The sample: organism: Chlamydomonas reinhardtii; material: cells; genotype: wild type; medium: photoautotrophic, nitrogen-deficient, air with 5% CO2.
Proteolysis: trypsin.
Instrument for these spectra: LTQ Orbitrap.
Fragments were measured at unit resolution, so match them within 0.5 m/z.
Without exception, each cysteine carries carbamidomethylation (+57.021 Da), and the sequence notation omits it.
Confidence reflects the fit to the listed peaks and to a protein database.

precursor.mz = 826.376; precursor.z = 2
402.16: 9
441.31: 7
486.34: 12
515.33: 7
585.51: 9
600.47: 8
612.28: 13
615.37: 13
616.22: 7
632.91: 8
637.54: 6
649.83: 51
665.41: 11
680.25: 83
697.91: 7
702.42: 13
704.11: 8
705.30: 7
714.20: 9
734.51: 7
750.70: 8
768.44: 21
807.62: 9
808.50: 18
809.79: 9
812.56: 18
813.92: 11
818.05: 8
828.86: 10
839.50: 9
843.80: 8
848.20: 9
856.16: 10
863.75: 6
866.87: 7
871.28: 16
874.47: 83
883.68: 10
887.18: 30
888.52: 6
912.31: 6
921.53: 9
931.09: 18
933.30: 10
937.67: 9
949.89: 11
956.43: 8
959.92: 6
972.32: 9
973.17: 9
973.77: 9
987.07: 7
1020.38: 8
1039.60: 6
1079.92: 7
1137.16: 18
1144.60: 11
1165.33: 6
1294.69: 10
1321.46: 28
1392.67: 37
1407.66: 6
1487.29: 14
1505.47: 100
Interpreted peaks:
- 402.16: y4
- 515.33: y5
- 649.83: y12++
- 665.41: y13-H3PO4++
- 680.25: b7-H3PO4
- 714.20: y13++
- 874.47: y8
- 956.43: y9-NH3
- 1039.60: b10-H3PO4
- 1137.16: b10
- 1294.69: b13-H3PO4
- 1321.46: b12
- 1392.67: b13
- 1407.66: b14-H3PO4
- 1505.47: b14
Peptide call: [Gln->pyro-Glu]-QLES[Phospho]GTVDDELAALK, about even, 50%; [Gln->pyro-Glu]-QLESGT[Phospho]VDDELAALK, about even, 45%
The site of the modification is ambiguous.